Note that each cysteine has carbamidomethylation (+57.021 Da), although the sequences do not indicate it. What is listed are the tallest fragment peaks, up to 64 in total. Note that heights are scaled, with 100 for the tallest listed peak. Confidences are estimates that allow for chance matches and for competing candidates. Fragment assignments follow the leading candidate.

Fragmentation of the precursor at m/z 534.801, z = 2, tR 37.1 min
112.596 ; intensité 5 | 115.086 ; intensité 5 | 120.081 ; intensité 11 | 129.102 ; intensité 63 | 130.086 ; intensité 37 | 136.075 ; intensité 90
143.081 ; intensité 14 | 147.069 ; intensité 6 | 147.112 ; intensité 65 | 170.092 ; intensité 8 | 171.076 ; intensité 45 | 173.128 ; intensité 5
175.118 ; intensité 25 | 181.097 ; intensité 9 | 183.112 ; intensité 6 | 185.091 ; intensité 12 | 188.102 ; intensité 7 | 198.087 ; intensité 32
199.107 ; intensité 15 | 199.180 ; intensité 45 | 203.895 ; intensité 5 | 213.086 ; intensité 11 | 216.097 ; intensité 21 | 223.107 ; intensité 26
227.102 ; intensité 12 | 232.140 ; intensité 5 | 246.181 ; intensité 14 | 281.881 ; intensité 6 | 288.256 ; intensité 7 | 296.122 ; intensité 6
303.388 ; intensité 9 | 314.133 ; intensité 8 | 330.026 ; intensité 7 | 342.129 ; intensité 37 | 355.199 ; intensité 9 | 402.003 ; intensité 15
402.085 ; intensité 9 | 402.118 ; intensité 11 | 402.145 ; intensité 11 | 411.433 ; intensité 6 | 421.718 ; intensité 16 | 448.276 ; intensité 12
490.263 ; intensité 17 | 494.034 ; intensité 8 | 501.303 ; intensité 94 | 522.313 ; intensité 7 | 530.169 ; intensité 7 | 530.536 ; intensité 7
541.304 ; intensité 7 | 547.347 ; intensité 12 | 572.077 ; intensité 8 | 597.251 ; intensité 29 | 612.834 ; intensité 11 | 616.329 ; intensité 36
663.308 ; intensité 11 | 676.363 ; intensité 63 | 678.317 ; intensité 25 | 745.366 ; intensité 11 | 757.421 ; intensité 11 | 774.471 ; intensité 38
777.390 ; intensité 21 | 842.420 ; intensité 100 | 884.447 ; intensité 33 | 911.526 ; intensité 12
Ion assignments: {"y_1-H2O": 129.102, "y_1-NH3": 130.086, "y_1": 147.112, "a_2": 199.180, "y_2": 246.181, "PED internal": 342.129, "PSAV internal": 355.199, "y_8(2+)": 421.718, "y_5": 501.303, "PEDPSA internal": 597.251, "y_6": 616.329, "y_7": 745.366, "y_8": 842.420}
First choice: LIPEDPSAVK - confident
Modified residues: none; Molecular formula: C48H81N11O16; Calculated mass: 1067.5863 Da; Bond coverage: 6 of 9; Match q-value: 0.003; Precursor neutral mass: 1067.587 Da

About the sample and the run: The analysed material came from Schistosoma mansoni. Sample conditions: material: esophageal fragment of adult worm; time: adult, 45 days after mouse infection. The digestion used trypsin. The mass spectrometer was Q Exactive HF.